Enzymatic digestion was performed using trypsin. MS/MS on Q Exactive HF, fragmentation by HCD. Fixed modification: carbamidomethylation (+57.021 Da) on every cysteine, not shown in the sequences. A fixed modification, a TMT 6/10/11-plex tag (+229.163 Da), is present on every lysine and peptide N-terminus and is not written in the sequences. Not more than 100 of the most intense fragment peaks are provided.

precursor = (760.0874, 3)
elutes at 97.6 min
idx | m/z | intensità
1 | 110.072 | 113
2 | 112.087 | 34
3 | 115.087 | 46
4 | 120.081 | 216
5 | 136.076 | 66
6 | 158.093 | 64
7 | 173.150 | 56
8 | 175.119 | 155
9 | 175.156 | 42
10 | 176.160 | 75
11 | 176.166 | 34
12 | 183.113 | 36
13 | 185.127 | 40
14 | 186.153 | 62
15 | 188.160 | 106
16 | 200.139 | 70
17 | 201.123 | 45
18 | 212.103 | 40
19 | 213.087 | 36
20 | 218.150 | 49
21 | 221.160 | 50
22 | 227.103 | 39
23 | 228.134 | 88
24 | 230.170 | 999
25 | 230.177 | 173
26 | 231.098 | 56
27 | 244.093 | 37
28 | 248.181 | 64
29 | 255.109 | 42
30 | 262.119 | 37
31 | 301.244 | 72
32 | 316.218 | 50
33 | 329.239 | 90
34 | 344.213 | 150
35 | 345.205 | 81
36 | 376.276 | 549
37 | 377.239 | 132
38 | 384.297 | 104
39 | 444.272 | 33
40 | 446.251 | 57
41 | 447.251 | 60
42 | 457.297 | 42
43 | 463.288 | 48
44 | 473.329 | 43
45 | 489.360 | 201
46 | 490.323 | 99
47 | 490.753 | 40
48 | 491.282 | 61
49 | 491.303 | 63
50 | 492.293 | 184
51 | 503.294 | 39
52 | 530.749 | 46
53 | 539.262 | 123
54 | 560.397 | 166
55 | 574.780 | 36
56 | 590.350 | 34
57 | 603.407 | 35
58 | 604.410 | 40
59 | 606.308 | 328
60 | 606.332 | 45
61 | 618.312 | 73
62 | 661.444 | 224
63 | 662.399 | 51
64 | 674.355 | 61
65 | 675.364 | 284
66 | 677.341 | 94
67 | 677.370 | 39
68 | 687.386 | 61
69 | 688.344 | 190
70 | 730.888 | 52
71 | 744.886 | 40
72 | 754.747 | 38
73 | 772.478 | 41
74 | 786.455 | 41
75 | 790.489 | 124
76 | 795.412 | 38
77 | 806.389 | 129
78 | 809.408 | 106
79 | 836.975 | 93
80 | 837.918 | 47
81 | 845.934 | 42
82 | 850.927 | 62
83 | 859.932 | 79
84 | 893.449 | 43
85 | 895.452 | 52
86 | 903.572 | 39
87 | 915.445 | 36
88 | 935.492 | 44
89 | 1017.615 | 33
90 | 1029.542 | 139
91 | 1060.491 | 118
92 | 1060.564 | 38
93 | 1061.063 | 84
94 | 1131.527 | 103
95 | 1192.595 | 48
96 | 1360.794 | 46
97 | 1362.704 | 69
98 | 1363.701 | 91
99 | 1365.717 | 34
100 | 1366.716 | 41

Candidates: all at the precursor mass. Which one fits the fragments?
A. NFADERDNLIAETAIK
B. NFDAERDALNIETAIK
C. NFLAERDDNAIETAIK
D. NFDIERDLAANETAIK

Pick B, NFDAERDALNIETAIK.

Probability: 99%
Assigned peaks:
- 376.276: y(1)
- 489.360: y(2)
- 560.397: y(3)
- 661.444: y(4)
- 790.489: y(5)
- 903.572: y(6)
- 1017.615: y(7)
- 836.975: y(13)^2
- 344.213: b(1)
- 491.282: b(2)
- 606.308: b(3)
- 677.341: b(4)
- 806.389: b(5)
- 539.262: b(7)^2
- 574.780: b(8)^2
- 688.344: b(10)^2
- 744.886: b(11)^2
- 809.408: b(12)^2
- 859.932: b(13)^2
- 895.452: b(14)^2
- 772.478: y(5)-H2O
- 1060.491: b(7)-NH3
- 530.749: b(7)-NH3^2
- 1131.527: b(8)-NH3
- 850.927: b(13)-H2O^2
- 316.218: a(1)
- 463.288: a(2)
- 112.087: immonium R-NH3
- 120.081: immonium F
- 230.170: tag ion